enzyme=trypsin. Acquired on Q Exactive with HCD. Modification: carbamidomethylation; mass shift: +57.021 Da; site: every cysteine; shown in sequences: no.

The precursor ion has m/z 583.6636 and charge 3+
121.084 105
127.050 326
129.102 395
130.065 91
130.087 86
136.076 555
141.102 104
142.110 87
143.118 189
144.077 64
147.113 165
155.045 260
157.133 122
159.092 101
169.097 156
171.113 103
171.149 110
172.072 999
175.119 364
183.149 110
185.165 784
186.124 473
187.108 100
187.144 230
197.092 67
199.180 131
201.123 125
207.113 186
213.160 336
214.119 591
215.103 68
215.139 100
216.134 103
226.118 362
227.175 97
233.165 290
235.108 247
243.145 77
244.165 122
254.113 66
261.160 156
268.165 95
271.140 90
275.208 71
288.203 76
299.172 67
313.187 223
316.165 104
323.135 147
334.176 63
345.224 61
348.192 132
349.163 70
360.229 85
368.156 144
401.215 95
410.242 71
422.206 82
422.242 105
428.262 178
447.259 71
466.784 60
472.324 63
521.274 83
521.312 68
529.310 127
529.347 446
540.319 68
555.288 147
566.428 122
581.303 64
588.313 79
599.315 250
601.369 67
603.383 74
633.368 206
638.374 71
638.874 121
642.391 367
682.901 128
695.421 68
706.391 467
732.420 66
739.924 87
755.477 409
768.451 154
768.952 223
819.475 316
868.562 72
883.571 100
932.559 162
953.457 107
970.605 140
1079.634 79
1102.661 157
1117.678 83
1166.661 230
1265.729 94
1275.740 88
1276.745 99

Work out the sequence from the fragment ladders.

Precursor neutral mass is 1747.969 Da (m/z 583.6636, charge state 3+).

The y series goes from the C-terminus, and its starting value is water plus a proton (19.018):
y1 147.113: +128.095 = K
y2 275.208: +128.095 = K
y3 422.242: +147.034 = M(+15.99)
y4 521.312: +99.070 = V
y6 706.391: +185.079 = maybe A + N, or G + Q; order not shown
y7 819.475: +113.084 = L/I
y8 932.559: +113.084 = L/I
y9 1079.634: +147.075 = F
y10 1166.661: +87.027 = S
y11 1265.729: +99.068 = V
Gap between the last y ion and the whole peptide (MH+): 483.25 = unidentified residues

In the b series, reading runs from the N-terminus and begins at a proton (1.007):
b2 172.072: +171.065 = maybe G + N; order not shown
b3 271.140: +99.068 = V

The complement of y 1265.729 lies 213.11 from b 271.140: maybe G + R, or N + V; order not shown

That gives [171.065 Da]V[213.11 Da]VSFLL[185.079 Da]VM(+15.99)KK; these steps do not settle the rest. I and L are not distinguished.

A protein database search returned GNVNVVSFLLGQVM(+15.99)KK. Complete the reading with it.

GN weighs 171.064, for the gap of 171.065.
NV weighs 213.111, for the gap of 213.11.
GQ weighs 185.080, for the gap of 185.079.
Calculated mass 1747.965 Da; observed 1747.969 Da.

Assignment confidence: 0.99
Peak identities:
y1: 147.11
y2: 275.21
y3: 422.24
y4: 521.31
y4^2: 261.16
y6: 706.39
y7: 819.48
y7^2: 410.24
y8: 932.56
y8^2: 466.78
y9: 1079.63
y9^2: 540.32
y10: 1166.66
y11: 1265.73
y11^2: 633.37
y12^2: 682.90
y13^2: 739.92
b2: 172.07
b3: 271.14
y1-H2O: 129.10
y1-NH3: 130.09
y6-CH4SO: 642.39
y7-CH4SO: 755.48
y8-CH4SO: 868.56
y10-CH4SO: 1102.66
y11-CH4SO^2: 601.37
b2-NH3: 155.05
b3-NH3: 254.11
b4-NH3: 368.16
a2: 144.08
a3: 243.15
int LGQ: 299.17
int VNV: 313.19
int VSF-H2O: 316.17
int VSF: 334.18
int SFL: 348.19
int VSFL: 447.26